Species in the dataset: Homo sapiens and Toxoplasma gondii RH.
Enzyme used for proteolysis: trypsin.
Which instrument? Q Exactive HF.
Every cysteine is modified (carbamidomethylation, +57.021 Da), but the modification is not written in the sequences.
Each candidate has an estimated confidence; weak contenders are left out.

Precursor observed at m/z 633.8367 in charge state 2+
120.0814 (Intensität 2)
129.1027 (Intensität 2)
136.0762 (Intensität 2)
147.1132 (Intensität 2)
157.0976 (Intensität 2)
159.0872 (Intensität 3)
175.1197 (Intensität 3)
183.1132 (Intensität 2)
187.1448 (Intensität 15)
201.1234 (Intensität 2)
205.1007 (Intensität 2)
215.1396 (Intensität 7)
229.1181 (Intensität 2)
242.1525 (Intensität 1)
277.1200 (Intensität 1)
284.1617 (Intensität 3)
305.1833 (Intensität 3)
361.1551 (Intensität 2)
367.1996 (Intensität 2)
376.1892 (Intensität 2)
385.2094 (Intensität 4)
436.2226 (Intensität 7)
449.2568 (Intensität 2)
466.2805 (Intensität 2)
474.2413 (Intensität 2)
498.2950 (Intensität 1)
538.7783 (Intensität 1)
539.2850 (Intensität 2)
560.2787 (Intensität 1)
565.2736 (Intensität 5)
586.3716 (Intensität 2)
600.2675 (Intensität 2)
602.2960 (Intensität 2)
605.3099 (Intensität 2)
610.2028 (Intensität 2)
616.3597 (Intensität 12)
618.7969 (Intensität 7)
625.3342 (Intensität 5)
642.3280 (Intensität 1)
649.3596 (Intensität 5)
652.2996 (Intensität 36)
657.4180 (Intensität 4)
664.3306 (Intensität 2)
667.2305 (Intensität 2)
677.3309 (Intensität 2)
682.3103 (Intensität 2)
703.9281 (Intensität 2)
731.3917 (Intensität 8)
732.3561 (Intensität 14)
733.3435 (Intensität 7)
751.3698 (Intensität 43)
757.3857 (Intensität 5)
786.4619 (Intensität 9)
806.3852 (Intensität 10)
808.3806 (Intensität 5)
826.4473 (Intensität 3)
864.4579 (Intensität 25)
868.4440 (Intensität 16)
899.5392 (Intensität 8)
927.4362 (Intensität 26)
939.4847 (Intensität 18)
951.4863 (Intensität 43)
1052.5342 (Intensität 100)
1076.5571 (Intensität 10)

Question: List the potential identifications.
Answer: TLTSLVSEMSAK [0.99]

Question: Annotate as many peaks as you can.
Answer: 1052.53 is y_10, 951.49 is y_9, 751.37 is y_7, 652.30 is y_6, 864.46 is y_8, 187.14 is a_2, 436.22 is y_4, 215.14 is b_2, 565.27 is y_5, 385.21 is b_4-H2O, 305.18 is y_3, 129.10 is y_1-H2O, 376.19 is y_7++, 147.11 is y_1, 201.12 is y_2-NH3, 498.30 is b_5-H2O

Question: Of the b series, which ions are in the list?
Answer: b2.

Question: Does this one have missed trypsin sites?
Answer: No.